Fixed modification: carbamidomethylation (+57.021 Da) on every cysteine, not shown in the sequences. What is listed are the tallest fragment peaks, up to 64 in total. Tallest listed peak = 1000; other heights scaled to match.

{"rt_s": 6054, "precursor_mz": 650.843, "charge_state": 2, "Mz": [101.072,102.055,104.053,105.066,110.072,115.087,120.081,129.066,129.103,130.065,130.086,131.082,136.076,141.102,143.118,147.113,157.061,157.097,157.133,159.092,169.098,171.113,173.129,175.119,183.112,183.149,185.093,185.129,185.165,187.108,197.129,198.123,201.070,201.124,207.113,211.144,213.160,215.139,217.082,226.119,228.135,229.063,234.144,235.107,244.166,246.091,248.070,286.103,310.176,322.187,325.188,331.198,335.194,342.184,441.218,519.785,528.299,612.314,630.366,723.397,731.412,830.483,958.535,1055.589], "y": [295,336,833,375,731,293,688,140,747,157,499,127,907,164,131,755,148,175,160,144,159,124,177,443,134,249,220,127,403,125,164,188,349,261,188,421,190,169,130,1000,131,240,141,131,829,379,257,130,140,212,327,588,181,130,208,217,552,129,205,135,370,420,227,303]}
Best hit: MNPQVTWISPK
Confidence: near certain
PTMs: none
Molecular formula: C59H93N15O16S
Calculated mass: 1299.6645 Da
Explained intensity: 41%
Bond coverage: 8 of 10
Species: Caenorhabditis elegans
Assignments: 101.072 Q immonium, 104.053 M immonium, 129.103 y_1-H2O, 130.086 y_1-NH3, 147.113 y_1, 159.092 W immonium, 229.063 b_2-NH3, 244.166 y_2, 246.091 b_2, 325.188 internal-PQV, 331.198 y_3, 519.785 y_9-NH3^2+, 528.299 y_9^2+, 612.314 internal-PQVTW, 630.366 y_5, 731.412 y_6, 830.483 y_7, 958.535 y_8, 1055.589 y_9

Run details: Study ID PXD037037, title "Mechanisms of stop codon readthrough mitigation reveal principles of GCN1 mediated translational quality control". Organisms in this study: Caenorhabditis elegans and Homo sapiens. The enzyme used for digestion was trypsin. Acquisition details: instrument Q Exactive HF, fragmentation HCD.